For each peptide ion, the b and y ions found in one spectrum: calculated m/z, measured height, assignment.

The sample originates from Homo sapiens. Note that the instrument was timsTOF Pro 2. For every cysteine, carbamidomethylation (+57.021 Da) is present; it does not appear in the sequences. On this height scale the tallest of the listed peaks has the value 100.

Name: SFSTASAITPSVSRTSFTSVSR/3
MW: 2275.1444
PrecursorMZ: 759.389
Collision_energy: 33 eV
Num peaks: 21
235.108 13 b2
322.140 30 b3
423.187 26 b4
494.225 36 b5
520.778 11 y9^2
581.257 6 b6
652.294 32 b7
696.859 21 b14^2
705.870 16 y13^2
747.383 19 b15^2
756.394 100 y14^2
765.378 29 b8
812.936 40 y15^2
848.455 27 y16^2
866.425 18 b9
884.447 20 y8
891.971 72 y17^2
927.489 42 y18^2
978.013 14 y19^2
1008.008 24 b20^2
1021.529 37 y20^2

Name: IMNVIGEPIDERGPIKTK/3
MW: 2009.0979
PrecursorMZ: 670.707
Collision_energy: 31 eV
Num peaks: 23
245.132 39 b2
248.160 42 y2
359.175 43 b3
376.255 49 y3
458.243 50 b4
522.296 38 y9^2
571.327 36 b5
586.392 9 y5
627.364 100 y11^2
628.349 8 b6
643.414 14 y6
691.886 7 y12^2
720.396 30 y13^2
776.938 27 y14^2
799.515 16 y7
826.473 8 y15^2
883.494 52 y16^2
928.557 42 y8
949.014 24 y17^2
967.528 7 b9
1043.584 21 y9
1253.721 17 y11
1439.785 29 y13

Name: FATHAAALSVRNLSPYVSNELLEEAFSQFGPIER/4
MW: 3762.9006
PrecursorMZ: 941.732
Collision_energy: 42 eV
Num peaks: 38
304.162 96 y2
320.160 74 b3
417.246 47 y3
457.219 79 b4
467.243 41 y8^2
514.298 100 y4
528.257 31 b5
540.777 66 y9^2
563.312 47 b11^2
571.320 71 y5
620.333 37 b12^2
670.331 97 b7
676.875 35 b13^2
718.388 57 y6
720.391 35 b14^2
783.415 69 b8
846.447 15 y7
850.449 49 b16^2
870.447 15 b9
899.984 34 b17^2
933.479 74 y8
939.965 38 y16^2
943.500 88 b18^2
1065.042 18 b20^2
1080.547 34 y9
1121.584 75 b21^2
1151.584 66 y10
1239.659 46 b12
1242.648 29 b23^2
1280.627 15 y11
1307.169 16 b24^2
1342.688 15 b25^2
1352.743 35 b13
1409.670 34 y12
1439.775 40 b14
1523.767 71 b28^2
1618.833 18 y29^2
1625.812 40 b30^2

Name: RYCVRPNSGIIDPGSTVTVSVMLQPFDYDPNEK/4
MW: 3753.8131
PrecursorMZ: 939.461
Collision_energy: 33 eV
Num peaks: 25
487.251 60 y4
517.253 51 b8^2
562.748 88 y9^2
602.278 44 y5
626.778 62 y10^2
658.848 58 b11^2
716.362 82 b12^2
765.341 29 y6
887.439 69 b16^2
936.973 54 b17^2
941.948 76 y16^2
987.497 51 b18^2
1037.031 37 b19^2
1080.547 59 b20^2
1124.490 73 y9
1130.081 42 b21^2
1195.601 46 b22^2
1252.143 27 b23^2
1252.548 79 y10
1316.173 100 b24^2
1316.689 13 b11
1365.632 55 y11
1431.716 17 b12
1496.673 50 y12
1595.741 13 y13

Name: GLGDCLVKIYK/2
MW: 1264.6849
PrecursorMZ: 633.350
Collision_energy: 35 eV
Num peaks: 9
310.176 17 y2
423.260 55 y3
551.355 33 y4
650.424 71 y5
715.344 32 b7
763.508 64 y6
923.538 100 y7
1038.565 32 y8
1095.587 33 y9

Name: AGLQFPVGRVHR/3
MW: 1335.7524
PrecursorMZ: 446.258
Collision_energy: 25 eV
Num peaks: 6
410.749 33 y7^2
411.246 20 y3
484.283 19 y8^2
548.312 73 y9^2
624.369 47 y5
633.365 100 y11^2